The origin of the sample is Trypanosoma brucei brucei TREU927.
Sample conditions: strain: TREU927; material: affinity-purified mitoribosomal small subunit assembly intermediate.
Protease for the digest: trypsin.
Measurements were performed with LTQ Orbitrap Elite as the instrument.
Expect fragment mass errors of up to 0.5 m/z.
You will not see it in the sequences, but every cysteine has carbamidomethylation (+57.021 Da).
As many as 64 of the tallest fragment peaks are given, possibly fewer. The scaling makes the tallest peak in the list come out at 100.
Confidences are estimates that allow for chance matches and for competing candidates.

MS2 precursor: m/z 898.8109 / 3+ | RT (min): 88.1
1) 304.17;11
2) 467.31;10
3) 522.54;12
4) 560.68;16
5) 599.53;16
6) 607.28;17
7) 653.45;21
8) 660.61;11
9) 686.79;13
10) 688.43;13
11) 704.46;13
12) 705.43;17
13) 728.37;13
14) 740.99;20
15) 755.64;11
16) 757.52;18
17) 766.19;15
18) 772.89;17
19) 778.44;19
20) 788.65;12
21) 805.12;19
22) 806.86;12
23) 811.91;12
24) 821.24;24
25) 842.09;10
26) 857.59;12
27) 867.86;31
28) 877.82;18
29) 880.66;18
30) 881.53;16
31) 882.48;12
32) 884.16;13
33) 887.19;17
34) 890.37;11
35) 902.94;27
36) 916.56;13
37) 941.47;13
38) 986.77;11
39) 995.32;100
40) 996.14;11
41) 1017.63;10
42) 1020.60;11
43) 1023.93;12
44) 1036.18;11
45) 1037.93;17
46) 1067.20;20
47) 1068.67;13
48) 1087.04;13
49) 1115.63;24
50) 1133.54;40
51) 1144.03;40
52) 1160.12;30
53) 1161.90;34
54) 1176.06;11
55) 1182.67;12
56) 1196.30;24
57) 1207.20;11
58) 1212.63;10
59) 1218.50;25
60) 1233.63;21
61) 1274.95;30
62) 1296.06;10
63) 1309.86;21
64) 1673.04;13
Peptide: VVPLIENLFCGQISSFVSTNQTLK - probable
Mods: only the fixed ones
Precursor error: +0.4 ppm
Matched intensity: 16%
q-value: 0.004
Protein match: Spliced leader RNA PSE-promoter transcription factor, putative (Tb07.27M11.650, Q57WR3)
Organism: Trypanosoma brucei
Neutral mass: 2693.411 Da
Residues whose order the peaks leave open: V1-L4, E6-C10, G11-F16, V17-S18, T19-T22
Fragment annotation:
- 522.54: b5
- 704.46: y6
- 755.64: y14++
- 890.37: y8
- 902.94: b16++
- 1020.60: y9-NH3
- 1087.04: y19++
- 1144.03: y20++
- 1218.50: b22++
- 1274.95: b23++